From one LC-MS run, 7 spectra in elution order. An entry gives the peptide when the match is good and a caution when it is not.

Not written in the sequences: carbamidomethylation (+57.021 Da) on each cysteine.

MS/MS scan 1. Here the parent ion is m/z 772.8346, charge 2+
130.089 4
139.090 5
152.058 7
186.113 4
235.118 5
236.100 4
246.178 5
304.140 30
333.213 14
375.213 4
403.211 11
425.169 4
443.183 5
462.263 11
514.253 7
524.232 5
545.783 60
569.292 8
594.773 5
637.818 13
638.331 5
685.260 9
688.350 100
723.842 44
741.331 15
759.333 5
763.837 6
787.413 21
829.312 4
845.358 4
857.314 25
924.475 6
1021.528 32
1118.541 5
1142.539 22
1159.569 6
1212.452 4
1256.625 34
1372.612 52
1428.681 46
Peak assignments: 246.178 is y2 +VK, 333.213 is y3 +S, 688.350 is y6 +PEE, 787.413 is y7 +V, 924.475 is y8 +H, 1021.528 is y9 +P, 594.773 is y10^2+ +S[Phospho], 1372.612 is y12 +PS, 857.314 is b8, 1212.452 is b11 +PEE, 545.783 is y10-H3PO4^2+, 637.818 is y12-H3PO4^2+, 759.333 is b8-H3PO4, 723.842 is parent-H3PO4^2+, 235.118 is internal PH
Candidates, best first:
- GDPSS[Phospho]PHVPEESVK, probability 0.98

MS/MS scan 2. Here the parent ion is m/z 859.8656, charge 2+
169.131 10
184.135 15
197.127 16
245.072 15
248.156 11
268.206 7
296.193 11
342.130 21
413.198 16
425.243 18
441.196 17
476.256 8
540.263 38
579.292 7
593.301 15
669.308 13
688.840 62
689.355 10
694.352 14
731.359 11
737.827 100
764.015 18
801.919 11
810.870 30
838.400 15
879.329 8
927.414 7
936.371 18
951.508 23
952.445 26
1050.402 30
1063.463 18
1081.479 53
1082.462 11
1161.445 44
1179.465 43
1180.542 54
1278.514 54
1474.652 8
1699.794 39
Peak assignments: 248.156 is y2 +TK, 936.371 is y8, 1050.402 is y9 +N, 1179.465 is y10 +E, 1278.514 is y11 +V, 1474.652 is y13 +PV, 737.827 is y13^2+, 245.072 is b2 +DE, 342.130 is b3 +P, 441.196 is b4 +V, 540.263 is b5 +V, 669.308 is b6 +E, 927.414 is b9 +NGS, 593.301 is y5-H3PO4, 694.352 is y6-H3PO4, 838.400 is y8-H3PO4, 952.445 is y9-H3PO4, 1081.479 is y10-H3PO4, 1161.445 is y10-H2O, 1180.542 is y11-H3PO4, 688.840 is y13-H3PO4^2+, 810.870 is parent-H3PO4^2+, 197.127 is internal PV
Candidates, best first:
- DEPVVENGSTFS[Phospho]ETK, probability 0.60
- DEPVVENGSTFSET[Phospho]K, probability 0.35
- DEPVVENGST[Phospho]FSETK, probability 0.05
The doubt is over which residue is modified.

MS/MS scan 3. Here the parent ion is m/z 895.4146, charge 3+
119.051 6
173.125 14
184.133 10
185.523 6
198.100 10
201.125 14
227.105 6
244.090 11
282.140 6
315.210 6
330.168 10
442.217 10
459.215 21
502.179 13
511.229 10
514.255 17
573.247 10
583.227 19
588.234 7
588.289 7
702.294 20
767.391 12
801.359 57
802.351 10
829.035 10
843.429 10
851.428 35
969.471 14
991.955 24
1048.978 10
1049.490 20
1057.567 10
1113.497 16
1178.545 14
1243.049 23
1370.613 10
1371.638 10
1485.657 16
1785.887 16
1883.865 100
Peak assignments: 969.471 is y8, 1370.613 is y13, 1485.657 is y14 +D, 1883.865 is y18, 991.955 is y19^2+ +V, 1048.978 is y20^2+ +N, 1113.497 is y21^2+ +E, 201.125 is b2 +SI, 330.168 is b3 +E, 459.215 is b4 +E, 702.294 is b6 +EN, 801.359 is b7 +V, 1057.567 is y10-H3PO4, 1785.887 is y18-H3PO4, 227.105 is internal PE, 502.179 is internal EEEN, 514.255 is internal PTTVD
Candidates, best first:
- SIEEENVPTTVDSGAADTTVKS[Phospho]PEK, probability 0.80

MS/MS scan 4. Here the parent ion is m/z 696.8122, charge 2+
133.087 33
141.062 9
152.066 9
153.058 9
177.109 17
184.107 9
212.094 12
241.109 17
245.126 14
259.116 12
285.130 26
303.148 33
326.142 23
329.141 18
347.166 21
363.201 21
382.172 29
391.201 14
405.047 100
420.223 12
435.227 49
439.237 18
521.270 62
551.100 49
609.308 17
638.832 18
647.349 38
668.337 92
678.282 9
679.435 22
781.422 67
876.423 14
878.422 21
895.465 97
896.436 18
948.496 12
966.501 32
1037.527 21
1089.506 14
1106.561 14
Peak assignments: 363.201 is y3 +STR, 420.223 is y4 +G, 521.270 is y5 +T, 668.337 is y6 +F, 781.422 is y7 +L, 895.465 is y8 +N, 966.501 is y9 +A, 1037.527 is y10 +A, 439.237 is y8-H2O^2+, 948.496 is y9-H2O, 1106.561 is y11-H3PO4, 329.141 is b4-H3PO4
Candidates, best first:
- TSS[Phospho]AANLFTGSTR, probability 0.80
- TS[Phospho]SAANLFTGSTR, probability 0.10
- T[Phospho]SSAANLFTGSTR, probability 0.10
The doubt is over which residue is modified.

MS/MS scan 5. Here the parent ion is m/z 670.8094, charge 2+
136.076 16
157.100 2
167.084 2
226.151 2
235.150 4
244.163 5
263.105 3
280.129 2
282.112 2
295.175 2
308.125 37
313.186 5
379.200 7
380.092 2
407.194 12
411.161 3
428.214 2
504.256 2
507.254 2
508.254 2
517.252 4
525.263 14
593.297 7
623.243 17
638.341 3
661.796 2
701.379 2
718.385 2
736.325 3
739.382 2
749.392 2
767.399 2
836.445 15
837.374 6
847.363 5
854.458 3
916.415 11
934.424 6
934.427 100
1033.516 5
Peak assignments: 244.163 is y2 +PK, 411.161 is y3 +S[Phospho], 623.243 is y5 +PD, 736.325 is y6 +L, 837.374 is y7 +T, 934.427 is y8 +P, 1033.516 is y9 +V, 517.252 is y9^2+, 308.125 is b3 +SGY, 407.194 is b4 +V, 718.385 is b7 +PTL, 313.186 is y3-H3PO4, 428.214 is y4-H3PO4, 525.263 is y5-H3PO4, 638.341 is y6-H3PO4, 836.445 is y8-H3PO4, 916.415 is y8-H2O, 508.254 is y9-H2O^2+, 280.129 is a3, 379.200 is a4, 661.796 is parent-H2O^2+, 136.076 is Imm-Y
Candidates, best first:
- SGYVPTLPDS[Phospho]PK, probability 0.99

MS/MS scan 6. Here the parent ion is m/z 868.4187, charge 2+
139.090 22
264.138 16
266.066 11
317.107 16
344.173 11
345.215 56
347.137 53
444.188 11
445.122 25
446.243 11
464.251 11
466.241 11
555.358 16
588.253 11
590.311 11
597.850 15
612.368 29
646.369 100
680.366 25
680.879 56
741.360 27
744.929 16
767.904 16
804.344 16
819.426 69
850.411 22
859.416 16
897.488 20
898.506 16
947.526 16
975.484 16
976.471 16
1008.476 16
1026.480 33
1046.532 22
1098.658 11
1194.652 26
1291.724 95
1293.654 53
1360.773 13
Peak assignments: 345.215 is y3 +PTK, 555.358 is y5 +PI, 612.368 is y6 +G, 897.488 is y9 +DAV, 1194.652 is y12 +PSI, 597.850 is y12^2+, 1291.724 is y13 +P, 646.369 is y13^2+, 1360.773 is y14-H3PO4, 680.879 is y14-H3PO4^2+, 347.137 is b3-H3PO4, 444.188 is b4-H3PO4, 741.360 is b7-H3PO4, 1026.480 is b10-H3PO4, 1293.654 is b13-H3PO4, 819.426 is parent-H3PO4^2+, 859.416 is parent-H2O^2+
Candidates, best first:
- NYS[Phospho]PPSIDAVGPIPTK, probability 0.90

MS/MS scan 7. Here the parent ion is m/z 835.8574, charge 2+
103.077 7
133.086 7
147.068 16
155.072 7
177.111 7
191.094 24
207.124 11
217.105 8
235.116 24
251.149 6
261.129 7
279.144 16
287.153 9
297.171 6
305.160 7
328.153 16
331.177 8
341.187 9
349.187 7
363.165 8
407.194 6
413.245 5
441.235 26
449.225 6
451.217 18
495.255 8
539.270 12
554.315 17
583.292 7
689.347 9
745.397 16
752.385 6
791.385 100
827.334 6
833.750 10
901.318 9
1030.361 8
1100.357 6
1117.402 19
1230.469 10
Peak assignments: 901.318 is y7, 1030.361 is y8 +E, 1117.402 is y9 +S, 1230.469 is y10 +L, 328.153 is b3 +[Acetyl]-AVD, 441.235 is b4 +L, 554.315 is b5 +L, 341.187 is y3-H3PO4, 1100.357 is y9-NH3, 752.385 is b7-H2O, 827.334 is parent-NH3^2+
Candidates, best first:
- [Acetyl]-AVDLLSENSNM[Oxidation]S[Phospho]PR, probability 0.85

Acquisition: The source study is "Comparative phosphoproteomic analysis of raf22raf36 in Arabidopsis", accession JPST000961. The sample was sourced from Arabidopsis thaliana. The protein sample was treated with trypsin for digestion. Acquisition instrument: TripleTOF 5600.